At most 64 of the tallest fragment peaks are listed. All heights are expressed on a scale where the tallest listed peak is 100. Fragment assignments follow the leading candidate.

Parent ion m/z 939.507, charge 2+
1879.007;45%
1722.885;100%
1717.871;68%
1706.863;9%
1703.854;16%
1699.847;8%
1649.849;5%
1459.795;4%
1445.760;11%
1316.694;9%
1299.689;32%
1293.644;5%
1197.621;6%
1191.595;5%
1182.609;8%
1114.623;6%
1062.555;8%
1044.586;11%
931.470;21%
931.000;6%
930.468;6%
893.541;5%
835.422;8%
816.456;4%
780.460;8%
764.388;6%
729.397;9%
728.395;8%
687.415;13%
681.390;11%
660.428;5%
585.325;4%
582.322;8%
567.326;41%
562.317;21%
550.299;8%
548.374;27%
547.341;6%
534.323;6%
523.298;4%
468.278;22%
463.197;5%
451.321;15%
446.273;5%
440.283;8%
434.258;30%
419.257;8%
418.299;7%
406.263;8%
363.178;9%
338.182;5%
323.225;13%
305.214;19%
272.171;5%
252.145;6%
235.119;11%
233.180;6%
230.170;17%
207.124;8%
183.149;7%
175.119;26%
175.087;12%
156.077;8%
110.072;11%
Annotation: 175.119 y1+ | 446.273 y4+ | 687.415 y6+ | 816.456 y7+ | 1114.623 y10+ | 1316.694 y11+ | 434.258 b1+ | 562.317 b2+ | 764.388 b3+ | 835.422 b4+ | 1062.555 b6+ | 1191.595 b7+ | 406.263 a1+ | 534.323 a2+ | 931.000 precursor-NH3++ | 305.214 intact tag
Potential peptides:
- [+304.2071]-EQW[+15.9949]ANLEQLSAIR (90%)
Mods: a TMTpro tag on the N-terminus and oxidation on W3
Calculated monoisotopic mass: 1876.9968 Da
Share of listed intensity explained: 21%
Measured neutral mass: 1876.999 Da
Residues the ladder does not order: N5-L6, Q8-L9, S10-I12

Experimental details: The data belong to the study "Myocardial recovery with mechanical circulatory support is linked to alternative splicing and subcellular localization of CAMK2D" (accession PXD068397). Sample source (organism): Homo sapiens. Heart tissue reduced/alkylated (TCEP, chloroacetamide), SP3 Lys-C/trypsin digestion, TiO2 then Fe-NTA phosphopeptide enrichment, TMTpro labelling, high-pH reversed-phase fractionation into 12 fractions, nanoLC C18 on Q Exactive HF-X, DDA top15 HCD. The proteins were cleaved with trypsin. Tandem mass spectra were obtained on Q Exactive HF-X. Fragment peaks have been charge-reduced to 1+ wherever their charge could be determined.